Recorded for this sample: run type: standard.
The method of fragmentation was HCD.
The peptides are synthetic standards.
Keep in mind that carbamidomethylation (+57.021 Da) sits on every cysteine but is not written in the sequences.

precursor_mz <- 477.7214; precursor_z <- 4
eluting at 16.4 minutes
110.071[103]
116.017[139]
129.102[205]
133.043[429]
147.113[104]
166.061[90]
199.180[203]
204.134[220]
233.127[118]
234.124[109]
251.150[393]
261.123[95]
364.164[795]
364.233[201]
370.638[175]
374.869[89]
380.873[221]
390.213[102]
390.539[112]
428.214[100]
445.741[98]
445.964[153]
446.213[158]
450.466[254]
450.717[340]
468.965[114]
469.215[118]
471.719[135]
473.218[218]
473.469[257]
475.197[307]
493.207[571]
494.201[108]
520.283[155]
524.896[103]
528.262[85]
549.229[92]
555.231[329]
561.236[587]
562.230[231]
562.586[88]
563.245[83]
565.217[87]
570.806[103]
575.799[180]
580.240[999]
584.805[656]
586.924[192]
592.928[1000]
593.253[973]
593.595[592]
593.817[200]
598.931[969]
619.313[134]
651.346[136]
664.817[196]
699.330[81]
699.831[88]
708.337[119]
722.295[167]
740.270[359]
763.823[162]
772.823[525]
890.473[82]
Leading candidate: IIHTGEKPYECSECGK
Probability: 99%
PTMs: only the fixed ones; Theoretical neutral mass: 1906.8553 Da; Matched intensity: 61%; Observed mass: 1906.856 Da
Interpreted peaks: immonium H (110.07), y1-18 (129.10), immonium C(cam) (133.04), y1 (147.11), a2 (199.18), y2 (204.13), internal-PY-28 (233.13), internal-IH (251.15), internal-PY (261.12), y3 (364.16), b3 (364.23), y6^2+ (370.64), prec-18^4+ (473.22), prec-17^4+ (473.47), y4-18 (475.20), y4 (493.21), b9^2+ (520.28), y14^3+ (561.24), y5-18 (562.23), y9^2+ (565.22), b10-18^2+ (575.80), y5 (580.24), b10^2+ (584.81), y15^3+ (598.93), b6 (651.35), b11^2+ (664.82), b12-18^2+ (699.33), b12-18^2+ M+1 (699.83), b12^2+ (708.34), y12^2+ (722.30), y6 (740.27), y13-18^2+ (763.82), y13^2+ (772.82)